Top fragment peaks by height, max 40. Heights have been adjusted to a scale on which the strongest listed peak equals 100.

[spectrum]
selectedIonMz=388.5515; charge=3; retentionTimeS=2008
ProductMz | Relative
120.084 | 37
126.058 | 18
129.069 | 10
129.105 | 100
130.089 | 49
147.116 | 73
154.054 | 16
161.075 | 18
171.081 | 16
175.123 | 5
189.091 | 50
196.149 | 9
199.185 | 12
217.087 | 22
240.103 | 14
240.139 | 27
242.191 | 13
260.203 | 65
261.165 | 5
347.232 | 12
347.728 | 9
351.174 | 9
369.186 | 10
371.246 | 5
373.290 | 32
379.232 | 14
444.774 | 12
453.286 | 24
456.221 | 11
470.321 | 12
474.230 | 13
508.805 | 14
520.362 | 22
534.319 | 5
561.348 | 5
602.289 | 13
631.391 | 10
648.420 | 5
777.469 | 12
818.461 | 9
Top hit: (ac)-SEKEQFLLK - 60%
Observed mass: 1162.633 Da
Ions assigned: [(120.084, "immonium F"), (631.391, "y5-NH3+"), (648.420, "y5+")]

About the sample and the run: This sample is of Homo sapiens origin. Protein cleavage by trypsin. Spectra were acquired by HCD fragmentation.